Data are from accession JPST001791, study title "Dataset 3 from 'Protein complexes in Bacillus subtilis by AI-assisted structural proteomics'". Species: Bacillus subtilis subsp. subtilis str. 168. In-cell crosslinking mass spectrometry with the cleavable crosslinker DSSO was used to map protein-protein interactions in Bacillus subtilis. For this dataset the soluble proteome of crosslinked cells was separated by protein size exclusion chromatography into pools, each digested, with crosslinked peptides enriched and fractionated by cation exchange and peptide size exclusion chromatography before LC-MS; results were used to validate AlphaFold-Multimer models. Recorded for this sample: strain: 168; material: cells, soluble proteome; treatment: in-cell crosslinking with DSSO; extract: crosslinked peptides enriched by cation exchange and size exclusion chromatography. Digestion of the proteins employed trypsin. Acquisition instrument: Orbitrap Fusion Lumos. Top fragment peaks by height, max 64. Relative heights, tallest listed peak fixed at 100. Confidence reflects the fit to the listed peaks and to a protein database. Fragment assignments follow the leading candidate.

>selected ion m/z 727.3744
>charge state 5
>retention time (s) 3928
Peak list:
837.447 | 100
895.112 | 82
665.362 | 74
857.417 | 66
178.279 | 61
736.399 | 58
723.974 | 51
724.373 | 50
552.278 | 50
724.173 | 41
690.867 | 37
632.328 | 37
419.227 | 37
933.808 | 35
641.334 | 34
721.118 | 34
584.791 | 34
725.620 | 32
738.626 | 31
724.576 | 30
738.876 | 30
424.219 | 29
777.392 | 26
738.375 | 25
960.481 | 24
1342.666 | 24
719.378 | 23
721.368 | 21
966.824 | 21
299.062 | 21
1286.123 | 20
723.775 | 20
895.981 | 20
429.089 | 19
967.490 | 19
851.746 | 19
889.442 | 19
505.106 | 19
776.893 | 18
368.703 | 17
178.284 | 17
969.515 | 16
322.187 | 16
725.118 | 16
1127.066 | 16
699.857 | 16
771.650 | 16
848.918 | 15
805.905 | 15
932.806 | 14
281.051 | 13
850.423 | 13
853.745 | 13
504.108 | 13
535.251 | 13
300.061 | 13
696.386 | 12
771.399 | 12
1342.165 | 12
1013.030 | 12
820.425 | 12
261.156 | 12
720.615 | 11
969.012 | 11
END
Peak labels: 261.156 is y2; 322.187 is b3; 368.703 is y6(2+); 419.227 is y7(2+); 424.219 is y3; 535.251 is y4-17; 552.278 is y4; 584.791 is b10(2+); 632.328 is b11-18(2+); 641.334 is b11(2+); 665.362 is y5; 690.867 is b12(2+); 719.378 is b13(2+); 723.775 is precursor-18(5+); 723.974 is precursor-17(5+); 724.173 is precursor-17(5+) M+1; 724.373 is precursor-17(5+) M+2; 724.576 is precursor-17(5+) M+3; 736.399 is y6; 776.893 is b14(2+); 777.392 is b14(2+) M+1; 820.425 is y7-17; 837.447 is y7; 848.918 is b16(2+); 857.417 is b23(3+); 895.112 is b24(3+); 932.806 is b25(3+); 969.012 is y16(2+); 969.515 is y16(2+) M+1; 1127.066 is y20(2+); 1342.165 is b24(2+); 1342.666 is b24(2+) M+1
Peptide: LAHPDREVYSIVGDGSFLM[Oxidation]LHSELITAIQYNK (90%)
Modified residues: oxidation on M19 | Formula: C163H254N42O50S | Mass error: +0.3 ppm | Backbone bonds with an ion: 15 of 31 | Protein: 3D-(3,5/4)-trihydroxycyclohexane-1,2-dione hydrolase (iolD, P42415) | Protein positions: 480-511 | Protein's organism: Bacillus subtilis | Neutral mass: 3631.836 Da